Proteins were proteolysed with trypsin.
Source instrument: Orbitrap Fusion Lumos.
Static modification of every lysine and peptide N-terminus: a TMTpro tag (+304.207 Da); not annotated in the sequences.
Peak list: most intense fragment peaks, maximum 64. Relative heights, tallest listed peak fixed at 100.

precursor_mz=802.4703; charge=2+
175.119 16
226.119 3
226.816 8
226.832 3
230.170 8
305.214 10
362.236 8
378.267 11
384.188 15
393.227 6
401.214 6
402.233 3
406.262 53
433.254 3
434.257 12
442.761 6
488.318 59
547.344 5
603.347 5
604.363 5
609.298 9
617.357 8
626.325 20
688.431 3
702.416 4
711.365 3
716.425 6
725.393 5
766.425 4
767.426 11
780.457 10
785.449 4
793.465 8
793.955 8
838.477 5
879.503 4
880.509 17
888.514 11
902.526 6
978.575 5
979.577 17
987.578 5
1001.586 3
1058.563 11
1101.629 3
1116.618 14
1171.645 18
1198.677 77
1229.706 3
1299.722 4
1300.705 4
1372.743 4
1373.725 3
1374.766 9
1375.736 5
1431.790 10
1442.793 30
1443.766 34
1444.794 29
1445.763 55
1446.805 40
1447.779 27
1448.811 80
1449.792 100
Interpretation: TPNVSVVDLTVR
Probability: 0.99
Close rivals: none
Calculated mass: 1602.9266 Da
Share of listed intensity explained: 32%
Backbone bonds with an ion: 9 of 11
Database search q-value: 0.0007
Termini: one end was not made by the enzyme
Stretches of unproven order: S5-V6, T10-V11
What each peak is: [(175.119, "y_1"), (305.214, "cleaved tag"), (378.267, "a_1"), (406.262, "b_1"), (488.318, "y_4"), (603.347, "y_5"), (617.357, "b_3"), (688.431, "a_4"), (702.416, "y_6"), (716.425, "b_4"), (785.449, "b_5-H2O"), (793.465, "prec-H2O 2+"), (793.955, "prec-NH3 2+"), (888.514, "y_8"), (902.526, "b_6"), (987.578, "y_9"), (1001.586, "b_7"), (1101.629, "y_10"), (1116.618, "b_8"), (1198.677, "y_11"), (1229.706, "b_9")]